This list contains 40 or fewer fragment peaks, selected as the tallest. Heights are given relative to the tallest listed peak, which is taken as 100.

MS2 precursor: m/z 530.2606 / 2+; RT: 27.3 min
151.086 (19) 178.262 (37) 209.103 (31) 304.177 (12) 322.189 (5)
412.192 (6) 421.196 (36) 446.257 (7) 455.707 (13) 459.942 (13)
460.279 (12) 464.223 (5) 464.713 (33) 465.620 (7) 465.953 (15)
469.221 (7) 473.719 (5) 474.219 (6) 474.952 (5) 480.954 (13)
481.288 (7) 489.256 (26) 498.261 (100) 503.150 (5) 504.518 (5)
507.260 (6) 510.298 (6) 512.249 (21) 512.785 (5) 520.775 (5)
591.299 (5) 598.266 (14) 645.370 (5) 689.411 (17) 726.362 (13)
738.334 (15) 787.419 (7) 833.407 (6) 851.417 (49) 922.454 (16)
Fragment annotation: y5 = 591.299, y6 = 738.334, y7 = 851.417, y8 = 922.454, b2 = 209.103, b3 = 322.189, b4 = 469.221, b5 = 598.266, b6 = 726.362, b7++ = 421.196, b8++ = 464.713, y7-CH4SO = 787.419, y7-H2O = 833.407, b3-H2O = 304.177, b7-H2O++ = 412.192, b8-H2O++ = 455.707, precursor-CH4SO++ = 498.261
Plausible peptides:
1. HALM[+15.9949]EKDSL, probability 0.99
Mods: oxidation on M4; Theoretical neutral mass: 1058.5066 Da; Matched intensity: 59%; Bond coverage: 8 of 8; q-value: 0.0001; Observed mass: 1058.507 Da; Order not shown by the fragments: none

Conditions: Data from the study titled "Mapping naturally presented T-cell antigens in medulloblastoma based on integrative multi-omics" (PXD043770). This one is from Homo sapiens. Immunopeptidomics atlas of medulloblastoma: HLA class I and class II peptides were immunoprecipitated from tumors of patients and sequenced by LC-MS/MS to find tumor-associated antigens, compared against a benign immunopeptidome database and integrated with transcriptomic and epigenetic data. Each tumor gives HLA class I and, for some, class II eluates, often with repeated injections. Sample details: material: brain tumor tissue; clinical group: medulloblastoma; extract: HLA class I immunoprecipitation (W6/32). Protease digestion: not performed. Instrument: Orbitrap Fusion Lumos (fragmentation by CID).